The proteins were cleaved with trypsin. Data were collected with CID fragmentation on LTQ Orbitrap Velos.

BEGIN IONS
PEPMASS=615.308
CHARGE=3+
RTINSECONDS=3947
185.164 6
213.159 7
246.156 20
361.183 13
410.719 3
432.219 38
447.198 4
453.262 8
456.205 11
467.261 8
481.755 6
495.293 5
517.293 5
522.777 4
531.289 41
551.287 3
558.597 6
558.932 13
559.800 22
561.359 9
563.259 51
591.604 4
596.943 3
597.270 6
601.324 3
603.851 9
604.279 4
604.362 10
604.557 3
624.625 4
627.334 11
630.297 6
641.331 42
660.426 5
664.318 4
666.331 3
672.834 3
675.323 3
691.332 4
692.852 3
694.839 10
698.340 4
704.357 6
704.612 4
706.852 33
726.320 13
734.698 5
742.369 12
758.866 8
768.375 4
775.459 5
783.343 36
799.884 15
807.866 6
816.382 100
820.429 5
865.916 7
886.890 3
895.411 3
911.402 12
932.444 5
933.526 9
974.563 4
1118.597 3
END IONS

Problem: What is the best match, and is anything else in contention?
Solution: IVDQGGHILQGYMADAR
Certainty: 99%

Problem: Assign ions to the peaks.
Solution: 816.382 -> y15++, 563.259 -> y5, 641.331 -> b12++, 531.289 -> b10++, 432.219 -> y4, 783.343 -> y7, 706.852 -> b13++, 559.800 -> b11++, 246.156 -> y2, 799.884 -> b15++, 726.320 -> y6, 361.183 -> y3, 911.402 -> y8, 742.369 -> b14++, 456.205 -> y8++, 694.839 -> y13++, 758.866 -> y14++, 467.261 -> b9++, 865.916 -> y16++, 213.159 -> b2, 807.866 -> y15-NH3++, 185.164 -> a2, 820.429 -> b8, 698.340 -> b13-NH3++, 447.198 -> y8-H2O++, 522.777 -> b10-NH3++, 551.287 -> b11-NH3++, 410.719 -> b8++, 1118.597 -> b11, 666.331 -> y12++

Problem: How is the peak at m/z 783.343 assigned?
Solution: Assignment for m/z 783.343: y7, i.e. the last 7 residues (GYMADAR), charge 1+.